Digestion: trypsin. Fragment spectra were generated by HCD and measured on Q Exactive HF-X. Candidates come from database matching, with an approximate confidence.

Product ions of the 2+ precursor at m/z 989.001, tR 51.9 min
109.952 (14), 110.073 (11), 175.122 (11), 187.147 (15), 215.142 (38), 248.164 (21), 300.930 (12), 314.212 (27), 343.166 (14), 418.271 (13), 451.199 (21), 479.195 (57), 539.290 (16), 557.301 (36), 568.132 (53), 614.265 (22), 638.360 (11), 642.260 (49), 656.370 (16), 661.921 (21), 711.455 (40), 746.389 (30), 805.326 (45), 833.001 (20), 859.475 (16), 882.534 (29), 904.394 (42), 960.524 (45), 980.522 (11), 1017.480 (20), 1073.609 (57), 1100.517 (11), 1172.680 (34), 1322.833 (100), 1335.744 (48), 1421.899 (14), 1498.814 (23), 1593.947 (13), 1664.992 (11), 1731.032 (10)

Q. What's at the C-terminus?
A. R (arginine).

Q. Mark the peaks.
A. 175.122: y1 +R, 746.389: y6, 859.475: y7 +L, 960.524: y8 +T, 1073.609: y9 +L, 1172.680: y10 +V, 1335.744: y11 +Y, 1498.814: y12 +Y, 479.195: b4, 642.260: b5 +Y, 805.326: b6 +Y, 904.394: b7 +V, 1017.480: b8 +L, 1100.517: b9-H2O, 451.199: a4, 614.265: a5, 539.290: internal YYVL, 110.073: H immonium

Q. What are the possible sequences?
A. [Gln->pyro-Glu]-QTEHYYVLTLSQQEVR
Confidence: 99%
Likely interfering peptide: TLVAGDVPATGRPVLLGITK (2+), giving 215.142: b2, 248.164: y2, 314.212: b3, 418.271: y4, 557.301: b6, 656.370: b7, 1322.833: y13, 1421.899: y14, 1593.947: y16, 1664.992: y17, 1731.032: b18